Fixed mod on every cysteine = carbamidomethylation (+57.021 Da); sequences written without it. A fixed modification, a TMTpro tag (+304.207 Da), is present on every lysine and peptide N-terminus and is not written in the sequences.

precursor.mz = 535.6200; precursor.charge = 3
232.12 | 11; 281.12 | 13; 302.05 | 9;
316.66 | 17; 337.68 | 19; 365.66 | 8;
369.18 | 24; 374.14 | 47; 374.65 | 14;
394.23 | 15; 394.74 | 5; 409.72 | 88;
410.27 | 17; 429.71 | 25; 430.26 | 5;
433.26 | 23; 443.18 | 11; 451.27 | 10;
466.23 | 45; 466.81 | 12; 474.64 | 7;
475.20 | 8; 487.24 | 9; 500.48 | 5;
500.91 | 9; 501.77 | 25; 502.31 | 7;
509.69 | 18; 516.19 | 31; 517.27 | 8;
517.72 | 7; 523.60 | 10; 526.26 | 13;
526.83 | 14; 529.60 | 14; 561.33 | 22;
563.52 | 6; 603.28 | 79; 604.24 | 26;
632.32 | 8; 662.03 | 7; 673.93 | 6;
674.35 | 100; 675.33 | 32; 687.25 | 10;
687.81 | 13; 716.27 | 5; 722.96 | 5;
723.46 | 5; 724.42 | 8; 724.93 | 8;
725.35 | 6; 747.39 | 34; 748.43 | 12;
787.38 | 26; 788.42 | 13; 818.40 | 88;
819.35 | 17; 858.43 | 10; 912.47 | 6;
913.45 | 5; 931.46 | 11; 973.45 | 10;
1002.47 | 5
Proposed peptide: QQADALASFHGR
Chance of being right: 0.99
Other contenders: none
Modifications: only the fixed ones; Formula: C63[13C]7H110N20[15N]2O21; Monoisotopic mass: 1603.8391 Da; Precursor mass error: -0.6 ppm; Share of listed intensity explained: 75%; Protein match: Amino acid ABC transporter substrate-binding protein (KY5_4971, A0A291QE60); Location: 229-240; Organism: Streptomyces formicae; Residues the ladder does not order: G11-R12
Annotation: [(232.12, "y2"), (337.68, "y6^2+"), (369.18, "y3"), (374.14, "b4^2+"), (394.23, "y7^2+"), (409.72, "b5^2+"), (429.71, "y8^2+"), (433.26, "b1"), (466.23, "b6^2+"), (487.24, "y9^2+"), (501.77, "b7^2+"), (516.19, "y4"), (517.27, "y4 isotope"), (529.60, "precursor-H2O^3+"), (561.33, "b2"), (603.28, "y5"), (604.24, "y5 isotope"), (632.32, "b3"), (674.35, "y6"), (675.33, "y6 isotope"), (687.81, "b10^2+"), (747.39, "b4"), (748.43, "b4 isotope"), (787.38, "y7"), (788.42, "y7 isotope"), (818.40, "b5"), (819.35, "b5 isotope"), (858.43, "y8"), (931.46, "b6"), (973.45, "y9"), (1002.47, "b7")]

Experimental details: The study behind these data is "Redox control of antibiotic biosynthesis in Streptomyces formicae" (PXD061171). Sample species: Streptomyces formicae. Sample details: material: whole-cell biomass; medium: SFM agar; time: 5 days growth. Proteins were proteolysed with trypsin. Tandem mass spectra were obtained on Orbitrap Eclipse by means of CID fragmentation. Low-resolution MS/MS; allow 0.5 m/z on fragment masses.